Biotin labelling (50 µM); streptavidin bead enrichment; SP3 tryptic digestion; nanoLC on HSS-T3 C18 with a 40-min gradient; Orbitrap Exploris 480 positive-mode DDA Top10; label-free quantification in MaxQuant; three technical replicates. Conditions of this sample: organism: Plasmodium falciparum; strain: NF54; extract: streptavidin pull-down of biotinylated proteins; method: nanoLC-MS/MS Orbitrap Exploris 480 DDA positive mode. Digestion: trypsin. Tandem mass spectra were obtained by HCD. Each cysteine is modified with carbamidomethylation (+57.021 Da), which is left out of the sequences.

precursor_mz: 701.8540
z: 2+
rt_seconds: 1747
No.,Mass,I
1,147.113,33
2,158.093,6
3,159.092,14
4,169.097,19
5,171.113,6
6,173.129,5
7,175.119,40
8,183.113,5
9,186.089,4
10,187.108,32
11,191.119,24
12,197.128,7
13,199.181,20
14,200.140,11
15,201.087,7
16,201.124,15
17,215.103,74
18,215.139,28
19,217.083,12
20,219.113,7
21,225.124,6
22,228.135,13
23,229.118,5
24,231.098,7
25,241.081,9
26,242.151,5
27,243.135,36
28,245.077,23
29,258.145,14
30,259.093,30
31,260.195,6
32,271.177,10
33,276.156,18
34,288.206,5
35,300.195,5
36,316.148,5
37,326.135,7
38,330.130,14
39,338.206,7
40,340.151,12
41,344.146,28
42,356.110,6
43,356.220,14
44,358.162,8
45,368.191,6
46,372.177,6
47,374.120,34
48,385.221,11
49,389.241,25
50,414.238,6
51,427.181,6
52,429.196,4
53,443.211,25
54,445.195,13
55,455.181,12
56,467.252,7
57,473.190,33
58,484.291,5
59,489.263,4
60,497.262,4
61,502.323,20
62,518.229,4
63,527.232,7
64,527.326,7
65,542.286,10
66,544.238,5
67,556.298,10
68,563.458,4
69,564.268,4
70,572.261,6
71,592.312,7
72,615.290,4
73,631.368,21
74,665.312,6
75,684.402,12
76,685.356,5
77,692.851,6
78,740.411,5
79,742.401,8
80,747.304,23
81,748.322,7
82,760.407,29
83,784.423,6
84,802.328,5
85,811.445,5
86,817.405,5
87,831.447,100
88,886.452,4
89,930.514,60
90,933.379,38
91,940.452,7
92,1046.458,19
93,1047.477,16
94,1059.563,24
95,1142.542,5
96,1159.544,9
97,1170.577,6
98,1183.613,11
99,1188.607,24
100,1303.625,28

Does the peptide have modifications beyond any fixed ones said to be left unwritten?
No reportable modification.

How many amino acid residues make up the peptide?
Its length is 12 residues.

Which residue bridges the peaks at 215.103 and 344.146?
Between the peaks lies a gap of 129.043, matching glutamate (E), for which the residue mass is 129.043.

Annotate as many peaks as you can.
147.11 is y1, 276.16 is y2, 389.24 is y3, 502.32 is y4, 631.37 is y5, 760.41 is y6, 831.45 is y7, 930.51 is y8, 1059.56 is y9, 1188.61 is y10, 1303.63 is y11, 215.10 is b2, 344.15 is b3, 473.19 is b4, 572.26 is b5, 258.15 is y2-H2O, 742.40 is y6-H2O, 1170.58 is y10-H2O, 326.14 is b3-H2O, 455.18 is b4-H2O, 187.11 is a2, 316.15 is a3, 445.20 is a4, 692.85 is precursor-H2O++, 171.11 is int VA, 201.09 is int AE, 201.12 is int EV-CO, 215.14 is int EL-CO, 217.08 is int DE-CO, 225.12 is int EL-H2O, 229.12 is int EV, 231.10 is int EE-CO, 241.08 is int EE-H2O, 243.14 is int EL, 245.08 is int DE, 259.09 is int EE, 330.13 is int AEE, 338.21 is int ELI-H2O, 340.15 is int EEV-H2O, 356.11 is int DEE-H2O, 356.22 is int ELI, 358.16 is int EEV, 372.18 is int EEL, 374.12 is int DEE, 429.20 is int EEVA, 443.21 is int AEEL

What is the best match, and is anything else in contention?
VDEEVAEELIEK (prob. 0.99)

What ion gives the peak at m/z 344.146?
Ion: b3. m/z: 344.146. Corresponds to the first 3 residues (VDE), charge 1+.

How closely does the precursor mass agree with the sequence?
Error in ppm: +4.2 (calculated m/z 701.8510).

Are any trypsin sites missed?
No site was missed.